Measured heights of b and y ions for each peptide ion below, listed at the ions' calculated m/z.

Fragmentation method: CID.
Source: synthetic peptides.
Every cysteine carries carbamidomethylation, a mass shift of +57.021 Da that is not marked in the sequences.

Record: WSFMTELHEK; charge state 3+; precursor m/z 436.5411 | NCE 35
147.113 (1.6%) [y1]  207.111 (2.5%) [y3++]  263.653 (13.2%) [y4++]  274.119 (15.0%) [b2]
276.155 (3.8%) [y2]  328.174 (2.3%) [y5++]  378.698 (6.4%) [y6++]  413.214 (6.9%) [y3]
444.218 (9.1%) [y7++]  516.734 (1.8%) [b8++]  517.752 (100.0%) [y8++]  526.298 (8.0%) [y4]
552.228 (4.3%) [b4]  561.268 (89.1%) [y9++]  581.255 (13.6%) [b9++]  655.341 (4.0%) [y5]
756.389 (18.5%) [y6]  782.318 (1.3%) [b6]  887.429 (1.4%) [y7]  895.402 (0.2%) [b7]
1032.461 (0.3%) [b8]

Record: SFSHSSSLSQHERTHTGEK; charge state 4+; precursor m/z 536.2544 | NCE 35
167.092 (0.1%) [y3++]  191.099 (0.2%) [y5+++]  230.103 (0.2%) [b4++]  235.108 (5.7%) [b2]
273.619 (0.4%) [b5++]  276.155 (0.5%) [y2]  286.145 (0.4%) [y5++]  317.135 (0.1%) [b6++]
322.140 (1.5%) [b3]  333.177 (0.7%) [y3]  336.669 (0.4%) [y6++]  360.651 (0.6%) [b7++]
365.516 (3.5%) [y9+++]  408.202 (1.8%) [y10+++]  414.720 (2.6%) [y7++]  417.193 (1.6%) [b8++]
434.225 (3.3%) [y4]  437.213 (7.7%) [y11+++]  459.199 (3.7%) [b4]  460.709 (1.7%) [b9++]
474.908 (7.3%) [y12+++]  479.241 (7.8%) [y8++]  490.896 (1.4%) [b13+++]  503.918 (8.9%) [y13+++]
524.578 (17.8%) [b14+++]  524.738 (17.8%) [b10++]  546.231 (1.5%) [b5]  547.771 (16.6%) [y9++]
561.940 (11.4%) [y15+++]  570.264 (2.8%) [b15+++]  571.283 (2.1%) [y5]  593.268 (1.5%) [b11++]
603.947 (1.8%) [b16+++]  607.626 (28.4%) [y16+++]  611.800 (9.3%) [y10++]  622.954 (2.1%) [b17+++]
633.263 (1.9%) [b6]  636.637 (100.0%) [y17+++]  655.316 (35.4%) [y11++]  657.789 (2.5%) [b12++]
665.968 (34.2%) [b18+++]  672.331 (14.8%) [y6]  685.659 (7.9%) [y18+++]  711.858 (7.9%) [y12++]
720.295 (4.5%) [b7]  735.840 (0.5%) [b13++]  755.374 (6.0%) [y13++]  786.363 (0.3%) [b14++]
798.890 (8.5%) [y14++]  828.432 (1.1%) [y7]  833.379 (6.6%) [b8]  854.893 (0.5%) [b15++]
905.417 (0.1%) [b16++]  910.935 (0.1%) [y16++]  920.411 (0.7%) [b9]  933.927 (0.1%) [b17++]
954.451 (0.1%) [y17++]  957.475 (0.2%) [y8]  1048.469 (0.7%) [b10]  1094.534 (0.1%) [y9]
1309.624 (0.1%) [y11]

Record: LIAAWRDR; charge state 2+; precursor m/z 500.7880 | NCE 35
175.119 (38.3%) [y1]  227.175 (12.7%) [b2]  290.146 (5.6%) [y2]  298.213 (8.3%) [b3]
316.667 (1.9%) [y4++]  352.185 (6.7%) [y5++]  356.219 (0.1%) [b6++]  369.250 (4.9%) [b4]
387.704 (26.9%) [y6++]  413.732 (0.9%) [b7++]  444.246 (15.0%) [y7++]  446.247 (0.9%) [y3]
555.329 (1.2%) [b5]  632.326 (3.7%) [y4]  703.363 (3.8%) [y5]  711.430 (7.0%) [b6]
774.401 (16.0%) [y6]  826.457 (100.0%) [b7]  887.485 (1.4%) [y7]